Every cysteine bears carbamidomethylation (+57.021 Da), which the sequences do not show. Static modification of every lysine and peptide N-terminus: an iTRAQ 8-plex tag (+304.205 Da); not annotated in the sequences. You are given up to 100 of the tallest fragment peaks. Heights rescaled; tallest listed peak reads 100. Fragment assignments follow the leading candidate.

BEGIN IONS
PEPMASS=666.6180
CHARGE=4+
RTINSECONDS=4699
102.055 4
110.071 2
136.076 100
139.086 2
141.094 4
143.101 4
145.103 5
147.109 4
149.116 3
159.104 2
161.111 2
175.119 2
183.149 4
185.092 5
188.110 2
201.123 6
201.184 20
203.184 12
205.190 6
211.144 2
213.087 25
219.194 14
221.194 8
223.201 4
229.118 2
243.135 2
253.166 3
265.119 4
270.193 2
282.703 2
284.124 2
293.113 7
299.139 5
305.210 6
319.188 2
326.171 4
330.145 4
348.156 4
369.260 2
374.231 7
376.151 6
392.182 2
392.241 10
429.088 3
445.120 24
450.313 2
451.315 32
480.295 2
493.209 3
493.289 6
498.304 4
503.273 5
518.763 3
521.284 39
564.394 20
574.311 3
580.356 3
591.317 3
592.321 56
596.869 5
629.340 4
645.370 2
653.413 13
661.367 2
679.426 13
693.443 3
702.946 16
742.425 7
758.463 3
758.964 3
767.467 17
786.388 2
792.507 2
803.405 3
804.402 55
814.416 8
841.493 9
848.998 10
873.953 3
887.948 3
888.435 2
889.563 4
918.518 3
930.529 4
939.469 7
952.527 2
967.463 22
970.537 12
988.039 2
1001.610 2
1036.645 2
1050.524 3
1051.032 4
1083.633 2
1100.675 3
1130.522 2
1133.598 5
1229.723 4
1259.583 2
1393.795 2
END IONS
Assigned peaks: 451.32 [y1 +K], 564.39 [y2 +L], 282.70 [y2++], 679.43 [y3 +D], 792.51 [y4 +I], 889.56 [y5 +P], 596.87 [y7++ +RF], 653.41 [y8++ +I], 702.95 [y9++ +V], 767.47 [y10++ +E], 849.00 [y11++ +Y], 930.53 [y12++ +Y], 988.04 [y13++ +D], 392.24 [b1 +S], 521.28 [b2 +E], 592.32 [b3 +A], 804.40 [b5 +PD], 967.46 [b6 +Y], 1130.52 [b7 +Y], 1259.58 [b8 +E], 814.42 [b11++ +VIR], 887.95 [b12++ +F], 1050.52 [b15++ +PID], 758.46 [y10-H2O++], 503.27 [b2-H2O], 574.31 [b3-H2O], 786.39 [b5-H2O], 493.29 [a2], 939.47 [a6], 183.15 [internal PI-CO], 185.09 [internal PD-CO], 201.12 [internal EV-CO], 211.14 [internal PI], 213.09 [internal PD], 229.12 [internal EV], 265.12 [internal YE-CO], 270.19 [internal IR], 284.12 [internal APD], 293.11 [internal YE], 326.17 [internal PID], 369.26 [internal VIR], 376.15 [internal PDY], 392.18 [internal YEV], 498.30 [internal EVIR], 102.06 [immonium E], 136.08 [immonium Y], 305.21 [whole tag], 758.96 [y10-H2O++ M+1], 888.44 [b12++ M+1], 1051.03 [b15++ M+1]
Putative peptide: SEAPDYYEVIRFPIDLK - near certain, 99%
Modifications: only the fixed ones
Molecular formula: C110[13C]14H191N27[15N]2O35
Calculated monoisotopic mass: 2662.4468 Da
Precursor mass error: -1.5 ppm
Matched intensity: 70%
Cleavages seen: 16 of 16
Protein match: Histone acetyltransferase (Kat2a, D4ACX5)

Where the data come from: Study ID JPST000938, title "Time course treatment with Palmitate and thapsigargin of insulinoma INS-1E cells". The sample is from Rattus rattus. The sample: material: INS-1E insulinoma cells; strain: INS-1E. The digestion used trypsin. The mass spectrometer used was LTQ Orbitrap Velos, with HCD as the fragmentation method.